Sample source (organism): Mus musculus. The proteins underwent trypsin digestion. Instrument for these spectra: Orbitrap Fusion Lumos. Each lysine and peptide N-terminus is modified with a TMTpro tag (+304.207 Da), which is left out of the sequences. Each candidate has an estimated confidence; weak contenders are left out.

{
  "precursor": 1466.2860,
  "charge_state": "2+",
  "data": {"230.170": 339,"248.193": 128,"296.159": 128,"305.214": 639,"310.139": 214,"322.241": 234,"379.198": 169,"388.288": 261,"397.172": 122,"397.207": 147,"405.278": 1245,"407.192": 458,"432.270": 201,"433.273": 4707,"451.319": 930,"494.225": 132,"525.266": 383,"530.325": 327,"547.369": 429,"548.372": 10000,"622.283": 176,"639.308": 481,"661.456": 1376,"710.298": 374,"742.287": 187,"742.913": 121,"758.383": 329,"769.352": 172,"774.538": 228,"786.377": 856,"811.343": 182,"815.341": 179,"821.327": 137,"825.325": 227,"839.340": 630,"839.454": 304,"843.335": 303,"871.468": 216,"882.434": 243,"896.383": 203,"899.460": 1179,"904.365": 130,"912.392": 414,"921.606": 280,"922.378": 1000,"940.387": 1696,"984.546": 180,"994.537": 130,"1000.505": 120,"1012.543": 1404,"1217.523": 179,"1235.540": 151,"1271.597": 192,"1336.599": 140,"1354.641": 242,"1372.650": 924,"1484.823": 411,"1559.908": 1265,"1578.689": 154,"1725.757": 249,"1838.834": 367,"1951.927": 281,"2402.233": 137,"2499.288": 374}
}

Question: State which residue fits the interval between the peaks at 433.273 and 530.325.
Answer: Gap of 97.052 observed, consistent with residue mass 97.053 for proline (P).

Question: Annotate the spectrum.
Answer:
451.319,y1 +K
548.372,y2 +P
661.456,y3 +I
774.538,y4 +I
921.606,y5 +F
1559.908,y11
2402.233,y19
2499.288,y20 +P
433.273,b1 +Q
530.325,b2 +P
839.454,b5 +PPD
1271.597,b9
1372.650,b10 +T
994.537,y15-H2O++
1354.641,b10-H2O
405.278,a1
296.159,int(TPP)
310.139,int(PPD)
397.172,int(PPDS)
397.207,int(TPPT)
407.192,int(PPPD)
494.225,int(PPPDS)
525.266,int(PPTTQ)
639.308,int(PPTTQN)
305.214,cleaved tag

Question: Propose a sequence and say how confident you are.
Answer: QPPPDSSEETPPTTQNFIIPK
Chance of being right: 99%

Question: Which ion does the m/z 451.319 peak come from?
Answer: That's y1 at m/z 451.319, in other words the last residue (K), charge 1+.

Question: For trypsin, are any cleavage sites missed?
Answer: Missed cleavages: none.